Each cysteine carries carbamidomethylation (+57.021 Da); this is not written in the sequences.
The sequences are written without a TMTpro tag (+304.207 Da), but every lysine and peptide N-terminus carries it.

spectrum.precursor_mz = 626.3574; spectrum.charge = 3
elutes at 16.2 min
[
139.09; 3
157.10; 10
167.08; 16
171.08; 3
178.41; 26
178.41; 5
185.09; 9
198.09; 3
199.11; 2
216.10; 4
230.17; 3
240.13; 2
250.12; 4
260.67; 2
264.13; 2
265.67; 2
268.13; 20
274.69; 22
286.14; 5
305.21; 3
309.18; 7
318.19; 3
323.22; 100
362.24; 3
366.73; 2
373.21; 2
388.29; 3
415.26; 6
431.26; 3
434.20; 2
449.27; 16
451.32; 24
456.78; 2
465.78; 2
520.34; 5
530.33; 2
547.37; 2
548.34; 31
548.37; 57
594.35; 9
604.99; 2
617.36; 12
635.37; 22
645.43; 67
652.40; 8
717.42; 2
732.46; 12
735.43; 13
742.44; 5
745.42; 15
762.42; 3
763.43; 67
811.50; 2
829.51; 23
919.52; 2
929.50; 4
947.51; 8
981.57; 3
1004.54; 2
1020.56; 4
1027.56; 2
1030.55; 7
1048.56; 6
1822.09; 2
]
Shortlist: {"GSVSQPSTPSPPK": "secure"}
Formula: C70[13C]14H139N17[15N]4O26; Share of listed intensity explained: 85%; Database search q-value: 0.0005; Source protein: Protein transport protein Sec16A (SEC16A, O15027); Location: 586-598; Protein's organism: Homo sapiens; Order taken from the database: P6-S7
Interpreted peaks:
- 451.32: y1 +K
- 548.37: y2 +P
- 274.69: y2(2+)
- 645.43: y3 +P
- 323.22: y3(2+)
- 732.46: y4 +S
- 366.73: y4(2+)
- 829.51: y5 +P
- 415.26: y5(2+)
- 465.78: y6(2+) +T
- 362.24: b1 +G
- 449.27: b2 +S
- 548.34: b3 +V
- 635.37: b4 +S
- 763.43: b5 +Q
- 947.51: b7 +PS
- 1048.56: b8 +T
- 811.50: y5-H2O
- 456.78: y6-H2O(2+)
- 431.26: b2-H2O
- 530.33: b3-H2O
- 617.36: b4-H2O
- 745.42: b5-H2O
- 929.50: b7-H2O
- 1030.55: b8-H2O
- 520.34: a3
- 735.43: a5
- 919.52: a7
- 1020.56: a8
- 157.10: internal PS-CO
- 167.08: internal PS-H2O
- 185.09: internal PS
- 198.09: internal SQ-H2O
- 199.11: internal TP
- 216.10: internal SQ
- 268.13: internal PST-H2O
- 286.14: internal PST
- 305.21: tag ion

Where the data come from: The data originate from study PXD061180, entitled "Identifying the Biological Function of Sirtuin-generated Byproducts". The sample was sourced from Homo sapiens. Recorded for this sample: strain: HCT116; material: cell lysate; extract: soluble fraction after 48-58 °C heat gradient; multiplexed treatments: water control, O-acetyl-ADP-ribose, ADP-ribose, nicotinamide, NAD, AMP (1 mM each). The digesting enzyme was trypsin. Spectra were recorded on Orbitrap Fusion Lumos using HCD fragmentation.